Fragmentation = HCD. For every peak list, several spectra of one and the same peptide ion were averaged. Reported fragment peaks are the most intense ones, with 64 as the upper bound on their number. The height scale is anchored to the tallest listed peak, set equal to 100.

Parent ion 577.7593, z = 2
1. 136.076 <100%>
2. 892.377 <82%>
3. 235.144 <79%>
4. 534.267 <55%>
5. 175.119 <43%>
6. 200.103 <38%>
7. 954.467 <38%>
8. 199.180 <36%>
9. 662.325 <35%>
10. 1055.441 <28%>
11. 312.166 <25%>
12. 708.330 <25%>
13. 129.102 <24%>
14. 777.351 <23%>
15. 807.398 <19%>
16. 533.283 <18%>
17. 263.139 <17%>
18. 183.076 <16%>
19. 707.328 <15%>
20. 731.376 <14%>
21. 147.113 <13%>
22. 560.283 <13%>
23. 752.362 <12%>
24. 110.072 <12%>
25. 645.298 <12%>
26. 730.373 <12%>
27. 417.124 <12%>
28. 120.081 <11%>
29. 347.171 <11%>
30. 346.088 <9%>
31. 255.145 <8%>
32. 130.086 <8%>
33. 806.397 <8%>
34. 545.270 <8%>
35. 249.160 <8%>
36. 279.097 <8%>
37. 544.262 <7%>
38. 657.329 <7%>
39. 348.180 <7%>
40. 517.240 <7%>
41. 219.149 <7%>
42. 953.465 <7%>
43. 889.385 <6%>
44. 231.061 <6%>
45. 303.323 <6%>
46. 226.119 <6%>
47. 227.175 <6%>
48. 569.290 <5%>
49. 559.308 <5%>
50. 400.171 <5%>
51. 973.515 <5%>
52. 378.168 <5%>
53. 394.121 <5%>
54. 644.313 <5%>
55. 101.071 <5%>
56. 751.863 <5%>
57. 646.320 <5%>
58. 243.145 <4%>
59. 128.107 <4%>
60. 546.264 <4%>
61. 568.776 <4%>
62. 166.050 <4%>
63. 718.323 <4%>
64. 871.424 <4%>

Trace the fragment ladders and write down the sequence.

Converting the precursor at m/z 577.7593 (2+) to neutral mass gives 1153.504 Da.

From a start of water plus a proton (19.018), the y ions read from the C-terminal end:
y1 175.119: +156.101 = R
y? 534.267: +359.148 = a gap that this step does not resolve
y? 662.325: +128.058 = Q
y? 777.351: +115.026 = D
y? 892.377: +115.026 = D
y? 1055.441: +163.064 = Y
The whole peptide (MH+) lies 99.07 above the last y ion, matching V

Reading the b ions from the N-terminus, with a proton (1.007) as the start:
b2 263.139: +262.132 = possibly V + Y
b3 378.168: +115.029 = D

Partial sequence: VYDDQ<359.148>R.

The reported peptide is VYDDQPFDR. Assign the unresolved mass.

359.148 Da is PFD, whose residues add up to 359.148.
Whole peptide: calculated 1153.504 Da, measured 1153.504.

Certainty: 0.99
Fragment ions: y1 at 175.119, y4 at 534.267, y5 at 662.325, y6 at 777.351, y7 at 892.377, y8 at 1055.441, b2 at 263.139, b3 at 378.168, y4-NH3 at 517.240, y5-H2O at 644.313, y5-NH3 at 645.298, a2 at 235.144, int. QP at 226.119, int. DD at 231.061, int. YD at 279.097, int. YDD at 394.121, imm Q at 101.071, imm F at 120.081, imm Y at 136.076